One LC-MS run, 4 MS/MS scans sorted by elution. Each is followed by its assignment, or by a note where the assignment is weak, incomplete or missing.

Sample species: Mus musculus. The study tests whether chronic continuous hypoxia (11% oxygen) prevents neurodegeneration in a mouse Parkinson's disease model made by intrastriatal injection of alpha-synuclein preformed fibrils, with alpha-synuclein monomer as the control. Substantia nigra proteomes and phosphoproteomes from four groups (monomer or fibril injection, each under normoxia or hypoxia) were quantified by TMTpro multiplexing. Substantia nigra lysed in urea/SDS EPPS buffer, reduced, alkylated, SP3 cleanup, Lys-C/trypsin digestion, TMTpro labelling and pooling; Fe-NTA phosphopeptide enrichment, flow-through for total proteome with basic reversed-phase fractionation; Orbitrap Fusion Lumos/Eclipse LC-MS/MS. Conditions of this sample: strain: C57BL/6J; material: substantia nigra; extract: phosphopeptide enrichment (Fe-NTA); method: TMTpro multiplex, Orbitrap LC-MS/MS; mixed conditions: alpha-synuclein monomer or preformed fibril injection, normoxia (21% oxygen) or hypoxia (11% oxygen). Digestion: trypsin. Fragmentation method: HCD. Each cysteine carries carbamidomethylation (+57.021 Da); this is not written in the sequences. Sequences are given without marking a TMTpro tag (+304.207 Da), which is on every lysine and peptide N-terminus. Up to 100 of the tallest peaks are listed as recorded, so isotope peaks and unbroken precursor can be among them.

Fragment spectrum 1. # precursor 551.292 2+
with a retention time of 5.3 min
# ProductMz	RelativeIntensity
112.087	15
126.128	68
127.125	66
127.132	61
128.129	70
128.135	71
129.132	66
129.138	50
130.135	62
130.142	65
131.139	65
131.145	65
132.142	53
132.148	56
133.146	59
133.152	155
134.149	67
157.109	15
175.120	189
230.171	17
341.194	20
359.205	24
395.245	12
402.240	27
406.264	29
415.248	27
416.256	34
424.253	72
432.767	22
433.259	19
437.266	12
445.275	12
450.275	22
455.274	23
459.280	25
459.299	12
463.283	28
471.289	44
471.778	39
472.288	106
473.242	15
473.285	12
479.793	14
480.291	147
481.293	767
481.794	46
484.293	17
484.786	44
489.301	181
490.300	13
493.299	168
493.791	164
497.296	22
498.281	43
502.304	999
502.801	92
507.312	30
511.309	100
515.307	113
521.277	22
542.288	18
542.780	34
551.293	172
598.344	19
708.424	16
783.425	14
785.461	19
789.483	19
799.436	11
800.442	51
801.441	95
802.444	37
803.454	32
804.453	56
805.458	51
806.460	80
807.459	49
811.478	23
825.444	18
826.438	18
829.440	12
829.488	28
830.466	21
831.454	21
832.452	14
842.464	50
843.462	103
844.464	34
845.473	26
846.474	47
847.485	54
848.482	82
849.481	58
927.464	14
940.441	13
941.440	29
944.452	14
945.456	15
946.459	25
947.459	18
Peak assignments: nothing assigned
Interpretation: none found

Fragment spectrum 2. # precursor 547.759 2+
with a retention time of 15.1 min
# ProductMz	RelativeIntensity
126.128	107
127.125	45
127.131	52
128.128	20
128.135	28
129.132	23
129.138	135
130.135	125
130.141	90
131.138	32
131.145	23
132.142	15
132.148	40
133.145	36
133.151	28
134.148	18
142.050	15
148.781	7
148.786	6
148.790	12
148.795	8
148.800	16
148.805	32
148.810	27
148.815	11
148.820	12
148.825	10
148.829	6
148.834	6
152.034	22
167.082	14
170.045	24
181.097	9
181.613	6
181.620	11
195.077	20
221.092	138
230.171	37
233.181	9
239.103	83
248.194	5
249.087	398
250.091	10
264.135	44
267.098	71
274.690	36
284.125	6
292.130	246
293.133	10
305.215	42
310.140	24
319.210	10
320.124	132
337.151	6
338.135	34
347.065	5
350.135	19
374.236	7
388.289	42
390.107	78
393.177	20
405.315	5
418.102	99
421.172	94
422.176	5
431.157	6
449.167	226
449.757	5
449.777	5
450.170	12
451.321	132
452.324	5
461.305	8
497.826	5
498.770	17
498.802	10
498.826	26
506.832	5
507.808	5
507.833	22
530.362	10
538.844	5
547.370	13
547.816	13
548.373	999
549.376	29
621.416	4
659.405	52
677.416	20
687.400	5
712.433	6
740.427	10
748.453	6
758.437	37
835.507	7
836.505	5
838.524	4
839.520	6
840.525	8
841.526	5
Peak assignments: nothing assigned
Interpretation: no confident match

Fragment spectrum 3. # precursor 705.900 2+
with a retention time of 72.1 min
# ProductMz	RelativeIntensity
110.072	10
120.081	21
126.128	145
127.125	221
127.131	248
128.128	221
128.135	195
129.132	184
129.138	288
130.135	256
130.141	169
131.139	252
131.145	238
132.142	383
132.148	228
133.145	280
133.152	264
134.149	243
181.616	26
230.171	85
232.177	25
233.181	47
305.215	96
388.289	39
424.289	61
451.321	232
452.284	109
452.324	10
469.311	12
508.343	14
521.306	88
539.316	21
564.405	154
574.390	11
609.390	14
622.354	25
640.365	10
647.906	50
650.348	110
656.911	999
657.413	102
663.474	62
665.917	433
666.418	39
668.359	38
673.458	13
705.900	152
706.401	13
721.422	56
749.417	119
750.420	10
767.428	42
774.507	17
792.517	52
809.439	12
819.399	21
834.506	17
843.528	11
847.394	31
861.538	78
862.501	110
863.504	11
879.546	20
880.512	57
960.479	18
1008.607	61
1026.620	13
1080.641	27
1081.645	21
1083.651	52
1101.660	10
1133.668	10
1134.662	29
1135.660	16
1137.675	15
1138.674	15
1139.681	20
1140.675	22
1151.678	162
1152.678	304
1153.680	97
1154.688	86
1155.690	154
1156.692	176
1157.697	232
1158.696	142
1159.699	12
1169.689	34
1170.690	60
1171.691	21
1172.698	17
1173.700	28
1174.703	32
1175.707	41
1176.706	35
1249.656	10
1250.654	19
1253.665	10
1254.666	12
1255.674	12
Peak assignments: nothing assigned
Interpretation: no reliable match

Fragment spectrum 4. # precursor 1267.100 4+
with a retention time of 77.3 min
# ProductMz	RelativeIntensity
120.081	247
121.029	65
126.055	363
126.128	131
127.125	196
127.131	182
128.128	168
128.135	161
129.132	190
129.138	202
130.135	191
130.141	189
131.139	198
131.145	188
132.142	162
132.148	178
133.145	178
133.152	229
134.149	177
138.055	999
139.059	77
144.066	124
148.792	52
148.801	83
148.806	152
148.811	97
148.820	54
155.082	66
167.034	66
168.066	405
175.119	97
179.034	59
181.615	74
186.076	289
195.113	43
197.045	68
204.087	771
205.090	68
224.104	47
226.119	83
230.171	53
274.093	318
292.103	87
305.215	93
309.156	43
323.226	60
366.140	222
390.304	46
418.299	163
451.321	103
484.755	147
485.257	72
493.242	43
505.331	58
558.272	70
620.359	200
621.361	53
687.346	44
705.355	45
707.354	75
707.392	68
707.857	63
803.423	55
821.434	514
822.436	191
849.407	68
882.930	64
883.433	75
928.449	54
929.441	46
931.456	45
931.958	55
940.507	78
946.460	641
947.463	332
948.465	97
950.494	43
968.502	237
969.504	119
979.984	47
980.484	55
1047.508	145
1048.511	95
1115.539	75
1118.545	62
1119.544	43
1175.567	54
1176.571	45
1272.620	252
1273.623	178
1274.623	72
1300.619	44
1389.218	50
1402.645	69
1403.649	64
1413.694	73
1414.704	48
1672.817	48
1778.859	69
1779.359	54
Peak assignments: nothing assigned
Interpretation: not identified